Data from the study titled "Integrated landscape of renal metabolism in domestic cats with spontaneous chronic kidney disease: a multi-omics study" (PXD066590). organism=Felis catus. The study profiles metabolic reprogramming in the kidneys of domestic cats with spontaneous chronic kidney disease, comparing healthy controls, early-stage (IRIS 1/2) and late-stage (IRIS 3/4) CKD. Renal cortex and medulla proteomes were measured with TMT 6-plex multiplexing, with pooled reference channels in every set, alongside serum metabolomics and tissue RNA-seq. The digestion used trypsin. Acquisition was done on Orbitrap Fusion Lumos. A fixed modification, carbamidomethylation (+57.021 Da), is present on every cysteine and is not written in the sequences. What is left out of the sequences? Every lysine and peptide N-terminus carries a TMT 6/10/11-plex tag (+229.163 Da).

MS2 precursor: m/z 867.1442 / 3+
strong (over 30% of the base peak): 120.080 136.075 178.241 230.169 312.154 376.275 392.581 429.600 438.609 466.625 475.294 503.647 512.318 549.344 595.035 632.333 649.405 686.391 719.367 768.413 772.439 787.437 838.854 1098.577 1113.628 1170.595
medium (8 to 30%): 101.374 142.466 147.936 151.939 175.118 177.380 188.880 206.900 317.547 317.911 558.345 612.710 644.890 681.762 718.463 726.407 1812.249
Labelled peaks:
immonium F 120.080
y1 175.118
intact tag 230.169
int PVD 312.154
y6 632.333
b4 686.391
y7 719.367
b5 787.437
b8 1098.577
y11 1113.628
Likeliest peptide: DVLETPVDLAGFPALLSDTAGLR
Match confidence: 90%
Modified residues: only the fixed ones
Molecular formula: C114[13C]4H192N27[15N]O37
Calculated mass: 2598.4108 Da
Precursor mass error: -0.0 ppm
Backbone bonds with an ion: 7 of 22
Protein match: TrmE-type G domain-containing protein (GTPBP3, A0ABI8A7D1)
Protein's organism: Felis catus